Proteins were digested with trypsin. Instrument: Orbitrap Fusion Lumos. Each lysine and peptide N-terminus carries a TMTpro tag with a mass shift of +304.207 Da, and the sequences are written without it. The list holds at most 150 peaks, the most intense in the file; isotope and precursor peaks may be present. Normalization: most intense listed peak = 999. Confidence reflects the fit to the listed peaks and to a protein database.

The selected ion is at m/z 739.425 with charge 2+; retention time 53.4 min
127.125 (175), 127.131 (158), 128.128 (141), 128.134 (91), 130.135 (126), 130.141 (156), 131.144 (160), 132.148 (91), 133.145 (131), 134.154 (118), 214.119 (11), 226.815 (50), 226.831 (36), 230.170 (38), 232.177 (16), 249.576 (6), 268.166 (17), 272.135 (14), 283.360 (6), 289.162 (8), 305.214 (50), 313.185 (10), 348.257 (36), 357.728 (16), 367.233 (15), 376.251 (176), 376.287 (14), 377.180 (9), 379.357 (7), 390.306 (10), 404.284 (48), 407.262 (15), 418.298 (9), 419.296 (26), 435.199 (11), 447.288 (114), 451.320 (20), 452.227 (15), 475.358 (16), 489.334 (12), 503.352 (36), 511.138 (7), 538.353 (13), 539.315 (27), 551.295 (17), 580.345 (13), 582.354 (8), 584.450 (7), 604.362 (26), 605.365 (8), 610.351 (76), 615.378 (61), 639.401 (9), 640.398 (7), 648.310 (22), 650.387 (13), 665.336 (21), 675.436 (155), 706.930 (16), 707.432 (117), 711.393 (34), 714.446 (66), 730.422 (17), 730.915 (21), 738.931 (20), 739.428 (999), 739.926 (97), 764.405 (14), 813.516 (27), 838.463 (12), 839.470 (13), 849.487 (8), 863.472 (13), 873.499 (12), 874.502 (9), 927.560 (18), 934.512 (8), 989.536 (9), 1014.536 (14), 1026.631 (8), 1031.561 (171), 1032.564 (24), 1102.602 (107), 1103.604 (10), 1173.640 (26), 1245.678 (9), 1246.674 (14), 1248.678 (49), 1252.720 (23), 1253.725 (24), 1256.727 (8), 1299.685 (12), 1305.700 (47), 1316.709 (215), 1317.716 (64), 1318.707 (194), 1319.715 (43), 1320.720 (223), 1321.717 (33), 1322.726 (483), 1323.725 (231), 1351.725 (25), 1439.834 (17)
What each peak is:
- 127.125: reporter ion
- 127.131: reporter ion
- 128.128: reporter ion
- 128.134: reporter ion
- 130.135: reporter ion
- 130.141: reporter ion
- 131.144: reporter ion
- 132.148: reporter ion
- 133.145: reporter ion
- 134.154: reporter ion
- 268.166: int PAV
- 272.135: y2-NH3
- 289.162: y2
- 305.214: tag ion
- 313.185: int VVN
- 348.257: a1
- 367.233: int PAVV
- 376.251: b1
- 377.180: int NVY
- 419.296: a2
- 435.199: y3-NH3
- 447.288: b2
- 452.227: y3
- 551.295: y4
- 580.345: int PAVVNV
- 615.378: b4
- 648.310: y5-NH3
- 665.336: y5
- 714.446: b5
- 730.422: p-H2O++
- 730.915: p-NH3++
- 739.428: p++
- 739.926: p++ M+1
- 764.405: y6
- 813.516: b6
- 863.472: y7
- 927.560: b7
- 934.512: y8
- 1014.536: y9-NH3
- 1026.631: b8
- 1031.561: y9
- 1032.564: y9 M+1
- 1102.602: y10
- 1103.604: y10 M+1
Candidate peptides:
1. AAPAVVNVYNR, confident, 99%
Molecular formula: C60[13C]7H109N17[15N]2O18
Calculated monoisotopic mass: 1476.8374 Da
Intensity explained: 57%
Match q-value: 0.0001
Precursor neutral mass: 1476.835 Da
Order taken from the database: N10-R11